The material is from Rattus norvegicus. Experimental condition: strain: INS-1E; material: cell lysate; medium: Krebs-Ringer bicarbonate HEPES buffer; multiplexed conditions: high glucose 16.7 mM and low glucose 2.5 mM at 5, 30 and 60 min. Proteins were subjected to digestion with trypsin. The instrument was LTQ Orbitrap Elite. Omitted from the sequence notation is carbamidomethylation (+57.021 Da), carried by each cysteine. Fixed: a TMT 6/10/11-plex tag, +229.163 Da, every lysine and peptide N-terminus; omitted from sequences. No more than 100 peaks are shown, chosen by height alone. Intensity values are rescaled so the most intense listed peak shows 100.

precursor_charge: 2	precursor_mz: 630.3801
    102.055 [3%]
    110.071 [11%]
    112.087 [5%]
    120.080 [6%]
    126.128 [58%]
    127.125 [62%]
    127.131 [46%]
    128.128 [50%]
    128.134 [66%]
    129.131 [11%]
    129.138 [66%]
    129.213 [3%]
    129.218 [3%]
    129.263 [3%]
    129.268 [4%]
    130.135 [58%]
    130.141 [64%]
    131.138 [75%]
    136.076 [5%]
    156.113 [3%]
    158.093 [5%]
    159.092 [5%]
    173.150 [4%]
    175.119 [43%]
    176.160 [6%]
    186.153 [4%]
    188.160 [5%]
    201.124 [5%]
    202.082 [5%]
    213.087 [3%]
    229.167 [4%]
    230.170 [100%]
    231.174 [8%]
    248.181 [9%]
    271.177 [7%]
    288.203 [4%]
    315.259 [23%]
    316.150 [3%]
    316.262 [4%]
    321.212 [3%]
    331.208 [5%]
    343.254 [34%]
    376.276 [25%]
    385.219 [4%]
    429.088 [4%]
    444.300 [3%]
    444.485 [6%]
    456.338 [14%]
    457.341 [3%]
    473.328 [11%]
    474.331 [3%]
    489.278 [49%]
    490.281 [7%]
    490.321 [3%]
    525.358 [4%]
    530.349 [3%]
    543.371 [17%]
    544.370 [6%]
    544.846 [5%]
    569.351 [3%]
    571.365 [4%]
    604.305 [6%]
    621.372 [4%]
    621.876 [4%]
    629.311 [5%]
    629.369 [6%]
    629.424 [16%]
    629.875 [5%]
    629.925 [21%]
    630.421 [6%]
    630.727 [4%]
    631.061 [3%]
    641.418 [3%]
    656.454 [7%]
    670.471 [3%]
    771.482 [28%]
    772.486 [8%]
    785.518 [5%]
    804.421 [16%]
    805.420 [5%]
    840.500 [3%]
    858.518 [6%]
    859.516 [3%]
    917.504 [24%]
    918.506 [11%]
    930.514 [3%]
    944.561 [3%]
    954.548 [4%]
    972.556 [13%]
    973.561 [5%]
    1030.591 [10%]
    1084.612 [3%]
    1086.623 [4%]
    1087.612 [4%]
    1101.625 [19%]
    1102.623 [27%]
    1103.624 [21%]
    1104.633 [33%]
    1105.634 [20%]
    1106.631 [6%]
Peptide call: ILSIDSNLR
Estimated confidence: very high, 99%
Alternative assignments: none in contention
Elemental formula: C52[13C]4H99N14[15N]O17
Explained intensity: 73%
Source protein: RCG25289 (Epm2aip1, A6I3J2)
Residues: 155-163
Precursor neutral mass: 1258.746 Da
Order taken from the database: none
Annotation: 112.087 = Imm-R-NH3; 126.128 = tag reporter; 127.125 = tag reporter; 127.131 = tag reporter; 128.128 = tag reporter; 128.134 = tag reporter; 129.131 = tag reporter; 129.138 = tag reporter; 130.135 = tag reporter; 130.141 = tag reporter; 131.138 = tag reporter; 158.093 = y1-NH3; 175.119 = y1; 201.124 = int(LS); 202.082 = int(SN); 230.170 = cleaved tag; 231.174 = cleaved tag isotope; 271.177 = y2-NH3; 288.203 = y2; 315.259 = a1; 316.150 = int(SID); 316.262 = a1 isotope; 343.254 = b1; 385.219 = y3-NH3; 456.338 = b2; 457.341 = b2 isotope; 489.278 = y4; 490.281 = y4 isotope; 525.358 = b3-H2O; 543.371 = b3; 544.370 = b3 isotope; 604.305 = y5; 621.372 = p-H2O++; 621.876 = p-H2O++ isotope; 656.454 = b4; 771.482 = b5; 772.486 = b5 isotope; 804.421 = y7; 805.420 = y7 isotope; 840.500 = b6-H2O; 858.518 = b6; 859.516 = b6 isotope; 917.504 = y8; 918.506 = y8 isotope; 944.561 = a7; 954.548 = b7-H2O; 972.556 = b7; 973.561 = b7 isotope